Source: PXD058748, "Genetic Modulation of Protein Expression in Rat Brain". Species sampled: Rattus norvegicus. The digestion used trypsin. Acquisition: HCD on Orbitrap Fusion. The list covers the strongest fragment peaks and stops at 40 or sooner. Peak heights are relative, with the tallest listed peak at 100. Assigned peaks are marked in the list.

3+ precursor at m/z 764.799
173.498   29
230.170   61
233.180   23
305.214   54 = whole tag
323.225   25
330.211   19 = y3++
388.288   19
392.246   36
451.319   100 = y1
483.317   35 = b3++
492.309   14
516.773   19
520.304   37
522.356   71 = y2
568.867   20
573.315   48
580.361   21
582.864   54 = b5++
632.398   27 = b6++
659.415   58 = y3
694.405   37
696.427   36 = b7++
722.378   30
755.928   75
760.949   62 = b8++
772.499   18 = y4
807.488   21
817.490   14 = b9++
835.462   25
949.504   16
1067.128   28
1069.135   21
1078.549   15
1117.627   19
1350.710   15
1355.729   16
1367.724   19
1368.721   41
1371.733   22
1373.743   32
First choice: [TMTpro]-K[TMTpro]LDAQVQELHAK[TMTpro] - 0.99
Formula: C84[13C]21H177N21[15N]6O28 | Matched intensity: 41% | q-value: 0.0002 | From protein: Myosin-10 (Myh10, Q9JLT0) | Residues: 1256-1267 | Organism: Rattus norvegicus | Observed mass: 2291.375 Da | Order taken from the database: K1-D3, A4-Q5